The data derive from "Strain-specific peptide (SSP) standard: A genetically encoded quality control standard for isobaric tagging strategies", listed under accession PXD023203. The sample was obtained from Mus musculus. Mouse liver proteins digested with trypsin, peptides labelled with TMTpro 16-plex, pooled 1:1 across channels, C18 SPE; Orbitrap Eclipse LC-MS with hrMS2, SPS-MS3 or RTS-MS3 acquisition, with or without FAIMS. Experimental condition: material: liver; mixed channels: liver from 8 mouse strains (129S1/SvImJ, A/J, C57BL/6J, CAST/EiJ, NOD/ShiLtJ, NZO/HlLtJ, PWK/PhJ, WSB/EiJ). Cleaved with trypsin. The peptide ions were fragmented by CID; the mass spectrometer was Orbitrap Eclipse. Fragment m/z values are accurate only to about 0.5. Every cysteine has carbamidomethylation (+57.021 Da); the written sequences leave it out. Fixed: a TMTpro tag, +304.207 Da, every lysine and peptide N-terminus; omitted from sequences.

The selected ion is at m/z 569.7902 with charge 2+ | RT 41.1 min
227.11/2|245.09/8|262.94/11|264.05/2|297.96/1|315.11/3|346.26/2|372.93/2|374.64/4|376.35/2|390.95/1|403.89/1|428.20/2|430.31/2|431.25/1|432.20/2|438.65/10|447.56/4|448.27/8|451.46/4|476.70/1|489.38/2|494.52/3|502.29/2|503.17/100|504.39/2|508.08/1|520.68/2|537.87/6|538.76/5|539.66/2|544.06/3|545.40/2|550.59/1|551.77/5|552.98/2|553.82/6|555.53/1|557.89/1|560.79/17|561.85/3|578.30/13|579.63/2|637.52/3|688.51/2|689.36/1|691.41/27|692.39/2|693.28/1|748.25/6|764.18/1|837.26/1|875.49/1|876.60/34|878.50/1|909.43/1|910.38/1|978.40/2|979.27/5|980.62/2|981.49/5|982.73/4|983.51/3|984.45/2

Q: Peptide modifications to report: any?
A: No, there is none to report.

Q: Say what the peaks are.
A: 262.94 (y2+ +ED) | 448.27 (y4+ +GQ) | 578.30 (b3+ +AAM) | 691.41 (b4+ +L) | 748.25 (b5+ +G) | 876.60 (b6+ +Q) | 245.09 (y2-H2O+) | 560.79 (parent-H2O++) | 692.39 (b4+ 13C)

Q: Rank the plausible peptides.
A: AAMLGQED (confidence 99%)

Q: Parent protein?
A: Fatty acid synthase (Fasn, P19096), residues 1160 to 1167.

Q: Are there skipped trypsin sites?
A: The peptide contains none.

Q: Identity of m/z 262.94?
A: The ion observed at m/z 262.94 is y2+. It represents the last 2 residues (ED), charge 1+.